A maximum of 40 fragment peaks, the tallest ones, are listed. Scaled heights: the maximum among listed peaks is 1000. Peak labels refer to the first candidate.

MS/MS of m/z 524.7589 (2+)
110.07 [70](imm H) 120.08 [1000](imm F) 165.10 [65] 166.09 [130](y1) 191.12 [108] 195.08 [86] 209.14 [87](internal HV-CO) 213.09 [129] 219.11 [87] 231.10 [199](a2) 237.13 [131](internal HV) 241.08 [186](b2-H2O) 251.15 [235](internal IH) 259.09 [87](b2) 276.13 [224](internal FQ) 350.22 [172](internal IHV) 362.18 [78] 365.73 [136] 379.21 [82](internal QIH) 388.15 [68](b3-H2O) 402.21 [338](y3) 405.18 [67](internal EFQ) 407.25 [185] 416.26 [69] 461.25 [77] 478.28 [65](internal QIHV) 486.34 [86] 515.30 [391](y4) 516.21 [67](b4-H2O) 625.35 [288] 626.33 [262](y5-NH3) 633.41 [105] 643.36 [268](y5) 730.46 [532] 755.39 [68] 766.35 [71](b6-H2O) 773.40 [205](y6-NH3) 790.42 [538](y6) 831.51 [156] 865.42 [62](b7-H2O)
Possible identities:
- EEFQIHVF (high)
Mods: none | Molecular formula: C50H69N11O14 | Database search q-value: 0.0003 | Protein match: Rab GTPase-activating protein 1-like (RABGAP1L, Q5R372) | Protein positions: 225-232 | Precursor neutral mass: 1047.503 Da
Probably mixed in: FATPFLVVR, 2+, precursor 525.31. Ions: 219.11 -> b2; 486.34 -> y4; 633.41 -> y5; 730.46 -> y6; 831.51 -> y7

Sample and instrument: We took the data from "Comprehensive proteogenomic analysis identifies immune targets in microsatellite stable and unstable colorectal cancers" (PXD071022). Organism(s): Homo sapiens. Recorded for this sample: material: primary tumor tissue (large intestine); clinical group: colorectal adenocarcinoma; extract: HLA class I peptides (W6/32 immunoprecipitation). Keep in mind that nobody digested this sample with a protease before measuring it. MS used: Orbitrap Ascend.